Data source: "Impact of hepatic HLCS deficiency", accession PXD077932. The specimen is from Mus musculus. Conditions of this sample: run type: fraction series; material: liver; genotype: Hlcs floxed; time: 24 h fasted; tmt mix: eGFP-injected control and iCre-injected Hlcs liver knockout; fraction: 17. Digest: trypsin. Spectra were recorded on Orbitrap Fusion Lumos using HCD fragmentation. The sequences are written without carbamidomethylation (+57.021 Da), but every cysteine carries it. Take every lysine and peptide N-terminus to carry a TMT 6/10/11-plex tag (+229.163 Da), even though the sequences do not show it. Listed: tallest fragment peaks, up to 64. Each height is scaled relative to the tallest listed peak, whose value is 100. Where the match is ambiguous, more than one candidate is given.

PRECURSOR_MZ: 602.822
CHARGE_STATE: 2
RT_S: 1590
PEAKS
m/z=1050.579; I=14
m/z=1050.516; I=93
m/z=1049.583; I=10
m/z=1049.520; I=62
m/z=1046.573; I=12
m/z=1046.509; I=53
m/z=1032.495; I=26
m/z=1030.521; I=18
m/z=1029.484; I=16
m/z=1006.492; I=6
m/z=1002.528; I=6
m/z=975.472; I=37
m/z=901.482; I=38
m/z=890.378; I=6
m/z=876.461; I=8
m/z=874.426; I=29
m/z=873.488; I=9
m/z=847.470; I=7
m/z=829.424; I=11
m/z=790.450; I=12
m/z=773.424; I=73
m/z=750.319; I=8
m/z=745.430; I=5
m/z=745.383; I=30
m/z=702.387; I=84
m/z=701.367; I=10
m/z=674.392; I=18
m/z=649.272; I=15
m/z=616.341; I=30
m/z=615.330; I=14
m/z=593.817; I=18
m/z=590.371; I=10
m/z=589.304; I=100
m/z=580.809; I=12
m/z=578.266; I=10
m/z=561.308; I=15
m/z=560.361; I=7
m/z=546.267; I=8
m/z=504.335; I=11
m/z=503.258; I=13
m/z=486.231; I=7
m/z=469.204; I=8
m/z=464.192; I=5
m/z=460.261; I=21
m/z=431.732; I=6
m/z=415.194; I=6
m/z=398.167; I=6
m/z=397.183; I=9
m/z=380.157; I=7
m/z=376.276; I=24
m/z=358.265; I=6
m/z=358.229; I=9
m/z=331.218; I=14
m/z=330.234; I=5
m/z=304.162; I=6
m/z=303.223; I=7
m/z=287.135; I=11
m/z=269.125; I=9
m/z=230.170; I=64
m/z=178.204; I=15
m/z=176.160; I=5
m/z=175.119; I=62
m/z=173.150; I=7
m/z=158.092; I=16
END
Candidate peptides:
- TEEIAQER (prob. 99%)
Modifications: only the fixed ones | Chemical formula: C47[13C]4H86N13[15N]O19 | Explained intensity: 54% | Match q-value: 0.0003 | Protein: Kinesin family member 13B (Kif13b, A0A286YCV9) | Position in protein: 418-425 | Protein's organism: Mus musculus | Observed mass: 1203.629 Da | Order taken from the database: none
Assignments:
- y1-NH3, 158.092
- y1, 175.119
- whole tag, 230.170
- y2-NH3, 287.135
- a1, 303.223
- y2, 304.162
- b1, 331.218
- y3-NH3, 415.194
- b2, 460.261
- y4-NH3, 486.231
- y4, 503.258
- a3, 561.308
- b3, 589.304
- p-H2O(2+), 593.817
- y5, 616.341
- a4, 674.392
- b4, 702.387
- y6, 745.383
- a5, 745.430
- b5, 773.424
- a6, 873.488
- y7, 874.426
- b6, 901.482
- a7, 1002.528
- b7, 1030.521